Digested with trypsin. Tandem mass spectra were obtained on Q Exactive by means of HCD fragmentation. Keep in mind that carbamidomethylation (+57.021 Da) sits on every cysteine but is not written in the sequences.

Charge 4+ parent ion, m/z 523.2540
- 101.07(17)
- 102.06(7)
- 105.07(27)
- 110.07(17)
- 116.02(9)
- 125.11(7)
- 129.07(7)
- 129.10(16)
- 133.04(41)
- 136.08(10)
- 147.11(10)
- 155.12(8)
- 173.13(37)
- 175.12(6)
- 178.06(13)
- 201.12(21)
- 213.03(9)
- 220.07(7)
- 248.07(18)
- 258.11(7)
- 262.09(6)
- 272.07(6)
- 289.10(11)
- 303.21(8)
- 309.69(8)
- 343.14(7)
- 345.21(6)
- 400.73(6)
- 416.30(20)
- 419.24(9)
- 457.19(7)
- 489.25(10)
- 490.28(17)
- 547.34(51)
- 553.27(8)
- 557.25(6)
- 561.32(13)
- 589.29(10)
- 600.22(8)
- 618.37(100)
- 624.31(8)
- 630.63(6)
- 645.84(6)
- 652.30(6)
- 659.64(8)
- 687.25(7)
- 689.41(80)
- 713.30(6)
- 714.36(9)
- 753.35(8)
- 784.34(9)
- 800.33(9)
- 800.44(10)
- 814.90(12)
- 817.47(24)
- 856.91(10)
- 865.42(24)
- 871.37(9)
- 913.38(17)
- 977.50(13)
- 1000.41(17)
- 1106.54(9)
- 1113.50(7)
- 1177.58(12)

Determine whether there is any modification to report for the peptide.
None to report.

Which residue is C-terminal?
Residue: lysine (K).

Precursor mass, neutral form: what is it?
By the relation M = (m/z − 1.00728) × 4, M is 2088.987 Da.

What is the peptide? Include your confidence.
LSCTSNHLAECQAAMLRK
How sure: 0.99

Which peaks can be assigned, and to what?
{"101.07": "Q immonium", "102.06": "E immonium", "110.07": "H immonium", "129.10": "y1-H2O", "133.04": "C(cam) immonium", "147.11": "y1", "173.13": "a2", "201.12": "b2", "220.07": "internal SC-CO", "248.07": "internal SC", "262.09": "internal CT", "289.10": "internal CQ", "303.21": "y2", "309.69": "y5²⁺", "343.14": "b3-H2O", "345.21": "y6²⁺", "400.73": "y7-NH3²⁺", "416.30": "y3", "489.25": "y8²⁺", "547.34": "y4", "557.25": "b10²⁺", "589.29": "y10²⁺", "618.37": "y5", "630.63": "y16³⁺", "645.84": "y11²⁺", "659.64": "y17³⁺", "689.41": "y6", "714.36": "y12²⁺", "800.33": "b7", "800.44": "y7-NH3", "814.90": "y14²⁺", "817.47": "y7", "856.91": "y15-NH3²⁺", "865.42": "y15²⁺", "977.50": "y8", "1106.54": "y9", "1113.50": "b10", "1177.58": "y10"}